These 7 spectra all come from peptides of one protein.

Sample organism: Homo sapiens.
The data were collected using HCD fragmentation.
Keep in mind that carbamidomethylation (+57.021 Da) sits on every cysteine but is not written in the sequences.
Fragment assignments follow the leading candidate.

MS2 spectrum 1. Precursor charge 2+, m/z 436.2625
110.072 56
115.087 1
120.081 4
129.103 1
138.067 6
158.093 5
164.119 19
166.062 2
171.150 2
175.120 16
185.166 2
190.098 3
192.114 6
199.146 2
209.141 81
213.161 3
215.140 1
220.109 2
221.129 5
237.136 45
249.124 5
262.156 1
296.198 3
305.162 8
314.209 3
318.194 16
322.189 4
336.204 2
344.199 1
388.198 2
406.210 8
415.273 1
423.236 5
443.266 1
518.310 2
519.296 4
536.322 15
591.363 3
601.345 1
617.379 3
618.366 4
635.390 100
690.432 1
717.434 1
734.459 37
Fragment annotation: {"y1": 175.12, "y2": 322.19, "y3": 423.24, "y4": 536.32, "y5": 635.39, "y6": 734.46, "b2": 237.14, "b3": 336.20, "y1-NH3": 158.09, "y2-NH3": 305.16, "y3-NH3": 406.21, "y4-H2O": 518.31, "y4-NH3": 519.30, "y5-H2O": 617.38, "y5-NH3": 618.37, "y6-NH3": 717.43, "a2": 209.14, "int(VV-CO)": 171.15, "int(VL-CO)": 185.17, "int(VV)": 199.15, "int(VL)": 213.16, "int(LT)": 215.14, "int(TF-CO)": 221.13, "int(TF)": 249.12, "int(VLT-H2O)": 296.20, "int(VLT)": 314.21, "imm. H": 110.07, "imm. F": 120.08}
Sequence: HVVLTFR
Confidence in the match: very strong, 99%
Alternatives: none found

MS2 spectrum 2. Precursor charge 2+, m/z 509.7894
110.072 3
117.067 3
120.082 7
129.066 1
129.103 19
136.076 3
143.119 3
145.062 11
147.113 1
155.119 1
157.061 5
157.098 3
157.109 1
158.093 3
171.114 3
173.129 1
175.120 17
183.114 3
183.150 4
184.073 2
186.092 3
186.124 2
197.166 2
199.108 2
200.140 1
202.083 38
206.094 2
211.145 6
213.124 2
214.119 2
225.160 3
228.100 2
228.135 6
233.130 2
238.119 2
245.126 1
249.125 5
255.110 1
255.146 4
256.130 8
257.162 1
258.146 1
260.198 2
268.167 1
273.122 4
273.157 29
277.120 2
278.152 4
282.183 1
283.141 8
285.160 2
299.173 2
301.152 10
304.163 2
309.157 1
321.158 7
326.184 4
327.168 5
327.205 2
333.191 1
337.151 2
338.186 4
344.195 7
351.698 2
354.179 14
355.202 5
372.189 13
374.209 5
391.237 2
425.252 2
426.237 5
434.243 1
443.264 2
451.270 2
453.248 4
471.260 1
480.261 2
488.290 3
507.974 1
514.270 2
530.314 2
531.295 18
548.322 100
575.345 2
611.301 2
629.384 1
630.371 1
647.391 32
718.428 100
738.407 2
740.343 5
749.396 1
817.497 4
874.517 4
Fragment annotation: {"y1": 175.12, "y2": 338.19, "y3": 451.27, "y4": 548.32, "y5": 647.39, "y6": 718.43, "y7": 817.50, "y8": 874.52, "b2": 145.06, "b3": 202.08, "b4": 301.15, "b5": 372.19, "b6": 471.26, "y1-H2O": 157.11, "y1-NH3": 158.09, "y2-NH3": 321.16, "y3-NH3": 434.24, "y4-H2O": 530.31, "y4-NH3": 531.30, "y5-NH3": 630.37, "b3-H2O": 184.07, "b4-H2O": 283.14, "b5-H2O": 354.18, "b6-H2O": 453.25, "a2": 117.07, "a4": 273.16, "a5": 344.20, "a6": 443.26, "int(GV-CO)": 129.10, "int(VA-CO)": 143.12, "int(GV)": 157.10, "int(VA)": 171.11, "int(PL-CO)": 183.15, "int(PL)": 211.15, "int(GGV)": 214.12, "int(GVA)": 228.14, "int(AVP)": 268.17, "int(GVAV)": 327.21, "int(PLY)": 374.21, "imm. Y": 136.08}
Sequence: SGGVAVPLYR
Confidence in the match: very strong, 99%
Alternatives: none found

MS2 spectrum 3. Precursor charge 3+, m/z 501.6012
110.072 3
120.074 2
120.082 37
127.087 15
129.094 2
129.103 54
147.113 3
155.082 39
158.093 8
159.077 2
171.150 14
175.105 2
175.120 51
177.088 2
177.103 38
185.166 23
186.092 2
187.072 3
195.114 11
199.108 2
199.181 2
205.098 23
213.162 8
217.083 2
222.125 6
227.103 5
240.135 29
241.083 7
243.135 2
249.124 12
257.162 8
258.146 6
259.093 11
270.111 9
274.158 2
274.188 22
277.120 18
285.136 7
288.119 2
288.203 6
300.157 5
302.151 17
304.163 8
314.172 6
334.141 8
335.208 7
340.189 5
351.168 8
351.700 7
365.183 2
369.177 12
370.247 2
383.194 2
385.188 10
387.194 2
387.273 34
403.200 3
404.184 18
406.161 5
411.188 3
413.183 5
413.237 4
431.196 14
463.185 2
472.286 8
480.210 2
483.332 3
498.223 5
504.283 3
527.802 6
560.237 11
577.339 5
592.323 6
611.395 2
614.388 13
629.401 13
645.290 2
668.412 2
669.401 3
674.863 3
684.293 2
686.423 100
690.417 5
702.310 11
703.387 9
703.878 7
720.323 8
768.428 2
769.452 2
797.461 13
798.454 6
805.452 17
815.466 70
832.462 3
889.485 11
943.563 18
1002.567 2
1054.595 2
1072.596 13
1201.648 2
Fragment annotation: {"y1": 175.12, "y2": 274.19, "y3": 387.27, "y5": 629.40, "y6": 686.42, "y7": 815.47, "y8": 943.56, "y8(2+)": 472.29, "y9": 1072.60, "y10": 1201.65, "y11(2+)": 674.86, "b2": 155.08, "b3": 302.15, "b4": 431.20, "b5": 560.24, "y1-NH3": 158.09, "y2-NH3": 257.16, "y3-NH3": 370.25, "y4-NH3": 483.33, "y5-H2O": 611.40, "y6-H2O": 668.41, "y6-NH3": 669.40, "y7-H2O": 797.46, "y9-H2O": 1054.60, "y9-H2O(2+)": 527.80, "y10-H2O(2+)": 592.32, "b4-H2O": 413.18, "a2": 127.09, "a3": 274.16, "a4": 403.20, "int(EG-CO)": 159.08, "int(GF-CO)": 177.10, "int(LV-CO)": 185.17, "int(EG)": 187.07, "int(GF)": 205.10, "int(LV)": 213.16, "int(EK-H2O)": 240.14, "int(EE-H2O)": 241.08, "int(EL)": 243.14, "int(FE-CO)": 249.12, "int(EK)": 258.15, "int(EE)": 259.09, "int(FE)": 277.12, "int(GEL)": 300.16, "int(GFE)": 334.14, "int(FEE)": 406.16, "int(GFEE)": 463.19, "imm. F": 120.08}
Sequence: PGFEEKEGELLVR
Confidence in the match: very strong, 99%
Alternatives: none found

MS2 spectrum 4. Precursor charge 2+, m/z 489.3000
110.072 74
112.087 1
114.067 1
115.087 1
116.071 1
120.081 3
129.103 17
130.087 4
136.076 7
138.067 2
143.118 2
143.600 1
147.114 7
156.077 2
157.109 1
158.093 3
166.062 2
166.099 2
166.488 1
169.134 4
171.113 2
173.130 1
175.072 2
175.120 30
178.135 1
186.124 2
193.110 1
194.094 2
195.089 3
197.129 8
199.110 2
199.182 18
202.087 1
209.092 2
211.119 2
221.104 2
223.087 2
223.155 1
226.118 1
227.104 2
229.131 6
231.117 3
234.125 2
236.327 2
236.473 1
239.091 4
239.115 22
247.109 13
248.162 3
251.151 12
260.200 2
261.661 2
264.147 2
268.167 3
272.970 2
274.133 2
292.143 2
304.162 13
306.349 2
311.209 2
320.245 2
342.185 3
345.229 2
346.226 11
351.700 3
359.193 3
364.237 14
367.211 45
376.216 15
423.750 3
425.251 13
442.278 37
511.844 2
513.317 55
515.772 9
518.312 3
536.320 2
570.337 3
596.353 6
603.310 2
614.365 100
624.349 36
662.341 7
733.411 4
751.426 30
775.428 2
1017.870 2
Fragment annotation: {"y1": 175.12, "y3": 345.23, "y4": 442.28, "y5": 513.32, "y6": 614.37, "y7": 751.43, "y7(2+)": 376.22, "b3": 364.24, "b5": 536.32, "y1-H2O": 157.11, "y1-NH3": 158.09, "y2-NH3": 229.13, "y4-NH3": 425.25, "y6-H2O": 596.35, "y7-H2O": 733.41, "y7-H2O(2+)": 367.21, "y8-H2O(2+)": 423.75, "b3-H2O": 346.23, "b5-H2O": 518.31, "a2": 199.18, "int(VA-CO)": 143.12, "int(PV-CO)": 169.13, "int(VA)": 171.11, "int(PV)": 197.13, "int(HT-CO)": 211.12, "int(HT-H2O)": 221.10, "int(LH-CO)": 223.16, "int(HT)": 239.12, "int(LH)": 251.15, "int(APV)": 268.17, "imm. H": 110.07, "imm. R-NH3": 112.09}
Sequence: LLHTAPVAR
Confidence in the match: very strong, 99%
Alternatives: none found

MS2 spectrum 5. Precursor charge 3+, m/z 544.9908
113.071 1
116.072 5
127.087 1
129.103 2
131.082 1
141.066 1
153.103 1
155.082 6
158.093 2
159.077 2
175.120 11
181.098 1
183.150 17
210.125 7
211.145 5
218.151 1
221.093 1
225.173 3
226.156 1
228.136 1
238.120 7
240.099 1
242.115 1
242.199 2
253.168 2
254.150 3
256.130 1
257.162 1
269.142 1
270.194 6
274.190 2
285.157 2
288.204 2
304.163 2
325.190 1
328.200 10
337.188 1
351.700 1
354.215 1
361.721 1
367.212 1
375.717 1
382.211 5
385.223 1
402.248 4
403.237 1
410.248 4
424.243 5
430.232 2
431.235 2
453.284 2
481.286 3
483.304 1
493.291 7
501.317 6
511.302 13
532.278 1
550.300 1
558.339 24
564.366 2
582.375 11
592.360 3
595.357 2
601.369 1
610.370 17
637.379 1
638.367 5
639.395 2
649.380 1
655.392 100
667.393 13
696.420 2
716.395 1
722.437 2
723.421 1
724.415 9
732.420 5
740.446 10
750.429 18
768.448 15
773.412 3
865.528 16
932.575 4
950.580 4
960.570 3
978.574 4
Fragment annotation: {"y1": 175.12, "y2": 274.19, "y3": 402.25, "y4": 501.32, "y5": 558.34, "y6": 655.39, "y6(2+)": 328.20, "y8": 865.53, "b2": 270.19, "b5": 511.30, "b6": 610.37, "b7": 667.39, "b8": 768.45, "b10": 978.57, "y1-NH3": 158.09, "y2-NH3": 257.16, "y3-NH3": 385.22, "y4-H2O": 483.30, "y6-NH3": 638.37, "b2-NH3": 253.17, "b2-NH3(2+)": 127.09, "b5-H2O": 493.29, "b6-H2O": 592.36, "b7-H2O": 649.38, "b8-H2O": 750.43, "b8-H2O(2+)": 375.72, "b9-H2O(2+)": 424.24, "b10-H2O": 960.57, "a2": 242.20, "a6": 582.38, "a7": 639.40, "a8": 740.45, "a10": 950.58, "int(GT-CO)": 131.08, "int(GT-H2O)": 141.07, "int(PG)": 155.08, "int(GT)": 159.08, "int(LP-CO)": 183.15, "int(LP)": 211.15, "int(VQ)": 228.14, "int(GTP-H2O)": 238.12, "int(PGS)": 242.12, "int(PGV)": 254.15, "int(GTP)": 256.13, "int(GVQ)": 285.16, "int(PGVQ)": 382.21}
Sequence: RLPGSVGTPLPGVQVR
Confidence in the match: very strong, 99%
Alternatives: none found

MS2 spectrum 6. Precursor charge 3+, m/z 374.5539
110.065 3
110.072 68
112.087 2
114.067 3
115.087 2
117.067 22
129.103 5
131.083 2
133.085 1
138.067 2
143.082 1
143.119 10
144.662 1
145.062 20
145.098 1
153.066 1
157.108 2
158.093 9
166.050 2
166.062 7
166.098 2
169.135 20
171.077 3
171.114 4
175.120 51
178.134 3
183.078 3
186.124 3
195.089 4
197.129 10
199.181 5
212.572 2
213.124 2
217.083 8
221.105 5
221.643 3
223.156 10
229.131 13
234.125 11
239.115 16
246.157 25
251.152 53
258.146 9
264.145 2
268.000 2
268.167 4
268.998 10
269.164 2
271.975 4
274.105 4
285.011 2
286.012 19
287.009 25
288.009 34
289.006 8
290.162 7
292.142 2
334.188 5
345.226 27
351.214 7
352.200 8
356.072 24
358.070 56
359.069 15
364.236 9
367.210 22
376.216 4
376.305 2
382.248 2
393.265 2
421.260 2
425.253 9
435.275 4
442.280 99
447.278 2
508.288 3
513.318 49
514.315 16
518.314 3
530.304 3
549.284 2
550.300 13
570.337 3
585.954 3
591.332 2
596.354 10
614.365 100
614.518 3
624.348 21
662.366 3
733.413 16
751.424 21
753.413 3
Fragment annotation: {"y1": 175.12, "y2": 246.16, "y3": 345.23, "y4": 442.28, "y4(2+)": 221.64, "y5": 513.32, "y6": 614.37, "y7": 751.42, "y7(2+)": 376.22, "b2": 145.06, "b3": 258.15, "b5": 508.29, "y1-H2O": 157.11, "y1-NH3": 158.09, "y2-NH3": 229.13, "y4-NH3": 425.25, "y6-H2O": 596.35, "y7-H2O": 733.41, "y7-H2O(2+)": 367.21, "b6-H2O": 591.33, "b7-H2O": 662.37, "a2": 117.07, "int(GL-CO)": 143.12, "int(PV-CO)": 169.14, "int(GL)": 171.11, "int(PV)": 197.13, "int(HT-H2O)": 221.11, "int(LH-CO)": 223.16, "int(HT)": 239.12, "int(LH)": 251.15, "int(APV)": 268.17, "int(LHT-H2O)": 334.19, "int(LHT)": 352.20, "int(LLH)": 364.24, "int(GLLH)": 421.26, "imm. H": 110.07, "imm. R-NH3": 112.09}
Sequence: SGLLHTAPVAR
Confidence in the match: very strong, 99%
Alternatives: none found

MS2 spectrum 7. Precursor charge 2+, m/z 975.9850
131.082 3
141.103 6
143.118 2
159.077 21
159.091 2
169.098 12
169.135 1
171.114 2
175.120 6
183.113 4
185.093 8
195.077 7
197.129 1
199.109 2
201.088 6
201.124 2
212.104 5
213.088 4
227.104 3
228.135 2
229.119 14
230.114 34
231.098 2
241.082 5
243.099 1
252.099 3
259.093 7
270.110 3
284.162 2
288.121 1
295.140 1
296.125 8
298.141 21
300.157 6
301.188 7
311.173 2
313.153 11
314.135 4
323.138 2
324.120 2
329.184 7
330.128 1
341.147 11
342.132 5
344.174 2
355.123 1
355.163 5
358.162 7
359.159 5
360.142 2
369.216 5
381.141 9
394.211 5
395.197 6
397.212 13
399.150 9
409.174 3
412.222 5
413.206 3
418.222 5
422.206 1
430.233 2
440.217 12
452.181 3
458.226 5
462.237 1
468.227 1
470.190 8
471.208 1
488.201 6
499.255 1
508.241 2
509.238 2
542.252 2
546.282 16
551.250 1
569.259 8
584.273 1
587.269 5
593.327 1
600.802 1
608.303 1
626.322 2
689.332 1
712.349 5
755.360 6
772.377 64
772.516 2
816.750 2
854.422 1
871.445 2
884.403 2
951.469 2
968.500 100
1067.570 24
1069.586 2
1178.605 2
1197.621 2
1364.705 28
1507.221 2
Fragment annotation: {"y1": 175.12, "y3": 418.22, "y4": 546.28, "y6": 772.38, "y7": 871.45, "y8": 968.50, "y9": 1067.57, "y12": 1364.71, "b2": 159.08, "b3": 230.11, "b4": 329.18, "b5": 458.23, "b6": 587.27, "b8": 755.36, "b9": 884.40, "y2-NH3": 344.17, "y7-NH3": 854.42, "y8-NH3": 951.47, "y10-H2O": 1178.61, "b3-H2O": 212.10, "b4-H2O": 311.17, "b5-H2O": 440.22, "b6-H2O": 569.26, "a2": 131.08, "a4": 301.19, "a5": 430.23, "int(PA-CO)": 141.10, "int(AV-CO)": 143.12, "int(PA)": 169.10, "int(VP-CO)": 169.14, "int(AV)": 171.11, "int(VP)": 197.13, "int(EP-CO)": 199.11, "int(AE)": 201.09, "int(VE-CO)": 201.12, "int(EP)": 227.10, "int(GAV)": 228.14, "int(VE)": 229.12, "int(EE-CO)": 231.10, "int(EE-H2O)": 241.08, "int(EE)": 259.09, "int(EPA)": 298.14, "int(AVE)": 300.16, "int(PEQ)": 355.16, "int(VEE)": 358.16, "int(PAEV)": 397.21, "int(PAEVPV)": 593.33, "int(PVPEQG)": 608.30, "imm. W": 159.09}
Sequence: TGAVEEPAEVPVPEQGWR
Confidence in the match: very strong, 99%
Alternatives: none found

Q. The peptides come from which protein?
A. Malonate--CoA ligase ACSF3, mitochondrial (ACSF3, Q4G176).

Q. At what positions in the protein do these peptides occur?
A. HVVLTFR (4-10), SGLLHTAPVAR (29-39), LLHTAPVAR (31-39), SGGVAVPLYR (118-127), TGAVEEPAEVPVPEQGWR (176-193), RLPGSVGTPLPGVQVR (373-388), PGFEEKEGELLVR (416-428).

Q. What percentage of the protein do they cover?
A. They cover 75 of 576 residues (13%).